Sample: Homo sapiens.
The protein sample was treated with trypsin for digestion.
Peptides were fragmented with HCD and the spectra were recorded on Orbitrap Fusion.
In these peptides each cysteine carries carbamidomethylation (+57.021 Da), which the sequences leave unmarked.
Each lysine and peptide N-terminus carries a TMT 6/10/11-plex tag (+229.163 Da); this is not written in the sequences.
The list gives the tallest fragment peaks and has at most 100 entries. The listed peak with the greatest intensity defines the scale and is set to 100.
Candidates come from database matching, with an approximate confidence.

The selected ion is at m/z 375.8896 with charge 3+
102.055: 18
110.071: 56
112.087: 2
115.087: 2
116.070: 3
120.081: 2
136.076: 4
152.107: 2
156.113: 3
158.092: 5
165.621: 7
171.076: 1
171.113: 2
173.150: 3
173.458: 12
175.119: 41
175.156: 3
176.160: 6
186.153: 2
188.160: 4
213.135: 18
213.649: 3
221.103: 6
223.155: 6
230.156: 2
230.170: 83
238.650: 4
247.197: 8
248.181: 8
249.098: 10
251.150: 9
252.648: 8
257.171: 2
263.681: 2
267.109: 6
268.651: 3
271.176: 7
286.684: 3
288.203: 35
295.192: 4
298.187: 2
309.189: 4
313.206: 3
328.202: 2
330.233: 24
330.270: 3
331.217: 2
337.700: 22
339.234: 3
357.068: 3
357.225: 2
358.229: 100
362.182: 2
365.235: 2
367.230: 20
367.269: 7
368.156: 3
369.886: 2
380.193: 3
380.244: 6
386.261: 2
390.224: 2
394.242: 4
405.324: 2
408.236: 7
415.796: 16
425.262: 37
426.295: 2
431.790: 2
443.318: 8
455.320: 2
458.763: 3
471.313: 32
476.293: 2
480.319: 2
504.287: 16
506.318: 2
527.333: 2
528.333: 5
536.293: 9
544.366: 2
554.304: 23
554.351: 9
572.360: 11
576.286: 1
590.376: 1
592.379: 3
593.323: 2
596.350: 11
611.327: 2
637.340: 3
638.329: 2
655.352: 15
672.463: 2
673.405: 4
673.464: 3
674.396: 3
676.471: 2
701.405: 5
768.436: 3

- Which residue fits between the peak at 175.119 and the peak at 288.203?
  The separation is 113.084, consistent with leucine or isoleucine (L/I) at residue mass 113.084.

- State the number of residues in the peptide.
  7 amino acid residues.

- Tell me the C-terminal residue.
  That is arginine (R).

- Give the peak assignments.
  175.119 y(1)+ +R
288.203 y(2)+ +L
425.262 y(3)+ +H
213.135 y(3)++
554.304 y(4)+ +E
655.352 y(5)+ +T
768.436 y(6)+ +L
358.229 b(1)+ +Q
471.313 b(2)+ +L
572.360 b(3)+ +T
701.405 b(4)+ +E
158.092 y(1)-NH3+
271.176 y(2)-NH3+
408.236 y(3)-NH3+
536.293 y(4)-H2O+
268.651 y(4)-H2O++
637.340 y(5)-H2O+
638.329 y(5)-NH3+
554.351 b(3)-H2O+
330.233 a(1)+
443.318 a(2)+
544.366 a(3)+
673.405 a(4)+
369.886 precursor-H2O+++
223.155 internal HL-CO
249.098 internal EH-H2O
251.150 internal HL
267.109 internal EH
362.182 internal EHL-H2O
368.156 internal TEH
380.193 internal EHL
102.055 imm. E
110.071 imm. H
112.087 imm. R-NH3
230.170 tag ion

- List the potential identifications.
  QLTEHLR, near certain, 99%

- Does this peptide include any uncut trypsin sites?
  It has none.

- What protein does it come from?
  Zinc finger protein 425 (ZNF425, Q6IV72), residues 596 to 602 (shared; other genes: 2).